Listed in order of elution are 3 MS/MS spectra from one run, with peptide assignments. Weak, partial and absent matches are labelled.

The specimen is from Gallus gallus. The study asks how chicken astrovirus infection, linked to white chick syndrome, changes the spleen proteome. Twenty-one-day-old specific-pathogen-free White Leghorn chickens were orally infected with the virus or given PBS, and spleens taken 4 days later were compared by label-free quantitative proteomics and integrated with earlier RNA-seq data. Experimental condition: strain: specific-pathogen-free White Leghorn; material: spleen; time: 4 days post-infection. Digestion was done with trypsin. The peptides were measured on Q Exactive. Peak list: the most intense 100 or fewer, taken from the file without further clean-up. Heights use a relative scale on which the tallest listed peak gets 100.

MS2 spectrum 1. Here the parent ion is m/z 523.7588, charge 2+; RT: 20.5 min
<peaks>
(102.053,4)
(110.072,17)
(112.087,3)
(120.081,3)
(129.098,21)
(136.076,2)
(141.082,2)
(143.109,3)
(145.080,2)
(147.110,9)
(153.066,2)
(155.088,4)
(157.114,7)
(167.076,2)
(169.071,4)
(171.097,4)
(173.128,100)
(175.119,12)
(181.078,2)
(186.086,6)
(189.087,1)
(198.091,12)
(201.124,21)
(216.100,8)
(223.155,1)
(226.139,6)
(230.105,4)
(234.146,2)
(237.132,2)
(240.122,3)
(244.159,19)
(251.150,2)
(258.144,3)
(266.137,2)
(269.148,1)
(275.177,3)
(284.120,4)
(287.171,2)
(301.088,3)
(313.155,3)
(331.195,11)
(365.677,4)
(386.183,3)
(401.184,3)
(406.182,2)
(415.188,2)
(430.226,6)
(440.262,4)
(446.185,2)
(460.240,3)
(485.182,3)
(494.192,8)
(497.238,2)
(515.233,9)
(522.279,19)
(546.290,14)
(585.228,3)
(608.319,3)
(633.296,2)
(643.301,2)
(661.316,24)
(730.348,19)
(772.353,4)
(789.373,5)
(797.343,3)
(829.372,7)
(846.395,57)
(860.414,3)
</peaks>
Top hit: SLGQDGGTSPK
Certainty: 0.95
Peak labels: a2 173.128 | y9 846.395 | y7 661.316 | b2 201.124 | y6 546.290 | y3 331.195 | y1 147.110 | int. GGT 216.100 | y9-NH3 829.372 | int. GQ 186.086 | y8 789.373 | y8-NH3 772.353 | b3 258.144 | y8-H2O^2+ 386.183 | y9-NH3^2+ 415.188 | y7-H2O 643.301 | int. TS 189.087

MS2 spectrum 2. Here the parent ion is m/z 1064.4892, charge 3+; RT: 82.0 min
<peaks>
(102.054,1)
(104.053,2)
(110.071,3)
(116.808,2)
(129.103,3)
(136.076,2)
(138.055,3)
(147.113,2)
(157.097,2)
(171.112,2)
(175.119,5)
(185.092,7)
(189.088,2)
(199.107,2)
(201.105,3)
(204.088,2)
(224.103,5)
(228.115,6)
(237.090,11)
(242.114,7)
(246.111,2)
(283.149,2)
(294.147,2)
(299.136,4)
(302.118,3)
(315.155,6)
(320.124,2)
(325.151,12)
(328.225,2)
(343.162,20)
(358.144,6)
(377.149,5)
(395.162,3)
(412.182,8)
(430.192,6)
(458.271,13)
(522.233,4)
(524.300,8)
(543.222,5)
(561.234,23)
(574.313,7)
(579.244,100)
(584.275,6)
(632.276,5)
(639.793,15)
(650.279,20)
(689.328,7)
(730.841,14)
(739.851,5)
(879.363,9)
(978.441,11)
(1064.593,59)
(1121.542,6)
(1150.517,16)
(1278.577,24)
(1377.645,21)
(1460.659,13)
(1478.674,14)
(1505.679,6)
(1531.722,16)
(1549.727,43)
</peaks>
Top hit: no reliable match

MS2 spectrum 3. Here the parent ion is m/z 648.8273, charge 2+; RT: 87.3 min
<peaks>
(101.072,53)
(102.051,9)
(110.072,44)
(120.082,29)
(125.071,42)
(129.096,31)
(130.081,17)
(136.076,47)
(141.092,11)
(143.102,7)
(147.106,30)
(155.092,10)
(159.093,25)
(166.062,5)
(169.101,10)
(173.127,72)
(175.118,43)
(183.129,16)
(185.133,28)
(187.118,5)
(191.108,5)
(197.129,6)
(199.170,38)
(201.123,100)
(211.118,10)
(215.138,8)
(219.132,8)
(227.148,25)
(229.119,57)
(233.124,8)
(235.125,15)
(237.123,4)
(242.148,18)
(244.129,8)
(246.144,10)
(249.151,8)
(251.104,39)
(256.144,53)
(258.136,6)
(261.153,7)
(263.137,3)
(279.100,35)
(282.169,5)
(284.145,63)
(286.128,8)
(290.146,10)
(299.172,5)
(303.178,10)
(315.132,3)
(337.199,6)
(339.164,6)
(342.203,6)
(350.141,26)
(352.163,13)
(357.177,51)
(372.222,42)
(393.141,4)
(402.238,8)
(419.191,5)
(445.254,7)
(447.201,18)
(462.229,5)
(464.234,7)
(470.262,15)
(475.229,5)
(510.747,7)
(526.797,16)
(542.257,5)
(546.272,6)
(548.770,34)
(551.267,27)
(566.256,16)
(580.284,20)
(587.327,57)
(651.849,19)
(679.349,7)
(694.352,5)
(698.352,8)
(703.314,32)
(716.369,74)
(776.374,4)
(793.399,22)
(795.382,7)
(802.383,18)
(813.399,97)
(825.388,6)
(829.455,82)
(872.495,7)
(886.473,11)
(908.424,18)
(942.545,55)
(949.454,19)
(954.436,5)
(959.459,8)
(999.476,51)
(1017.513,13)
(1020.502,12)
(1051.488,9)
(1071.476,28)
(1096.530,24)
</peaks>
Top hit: SIPWYVSDTTK
Certainty: 0.70
Also possible: something else, 0.30
Peak labels: b2 201.123 | y7 813.399 | a2 173.127 | y8 999.476 | imm. Y 136.076 | y9^2+ 548.770 | y5 551.267 | imm. W 159.093 | y9 1096.530 | int. PWY 447.201 | y7-H2O 795.382 | y4 464.234 | int. PWYV 546.272
Apparently also in the isolation window: DYAFVHFEDR (2+), giving y1 175.118 | y2 290.146 | y3 419.191 | y4 566.256 | y5 703.314 | y6 802.383 | y7 949.454